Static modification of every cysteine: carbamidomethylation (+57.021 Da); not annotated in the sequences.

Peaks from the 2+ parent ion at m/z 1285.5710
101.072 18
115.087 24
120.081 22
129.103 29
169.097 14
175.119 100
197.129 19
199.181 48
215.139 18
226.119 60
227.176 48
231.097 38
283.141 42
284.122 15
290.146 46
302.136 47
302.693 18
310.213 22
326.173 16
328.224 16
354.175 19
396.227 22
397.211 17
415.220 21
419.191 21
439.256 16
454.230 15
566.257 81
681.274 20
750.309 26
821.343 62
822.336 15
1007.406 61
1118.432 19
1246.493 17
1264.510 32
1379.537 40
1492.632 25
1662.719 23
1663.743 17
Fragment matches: Q immonium = 101.07, F immonium = 120.08, y1 = 175.12, int(LT-H2O) = 197.13, a2 = 199.18, int(LT) = 215.14, int(PQ) = 226.12, b2 = 227.18, int(TE) = 231.10, int(GPQ) = 283.14, int(TEA-H2O) = 284.12, y2 = 290.15, int(TEA) = 302.14, b3-H2O = 310.21, b3 = 328.22, int(AGPQ) = 354.18, int(PQGL) = 396.23, int(LTEA) = 415.22, y3 = 419.19, b4-H2O = 439.26, y4 = 566.26, y5 = 681.27, y6-H3PO4 = 750.31, y7-H3PO4 = 821.34, y9-H3PO4 = 1007.41, y11-H3PO4 = 1264.51, y12-H3PO4 = 1379.54, y13-H3PO4 = 1492.63, y15-H3PO4 = 1662.72
Candidates, best first:
1. LLTEAGPQGLLDEQGEAS[Phospho]DFEDR, 99%
Calculated monoisotopic mass: 2569.1221 Da; Error: +2.1 ppm; Intensity explained: 84%; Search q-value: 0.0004; Observed mass: 2569.127 Da

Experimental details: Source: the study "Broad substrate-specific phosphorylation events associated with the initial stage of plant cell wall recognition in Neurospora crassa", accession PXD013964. The sample under study is from Neurospora crassa. Recorded for this sample: strain: FGSC 2489; genotype: wild type; medium: Vogel's salts, pre-grown on 2% sucrose; treatment: glucomannodextrins; dose: 2 mM; time: 2 minute; extract: IMAC phosphopeptide enrichment. Digestion protease: trypsin. Acquisition instrument: Q Exactive.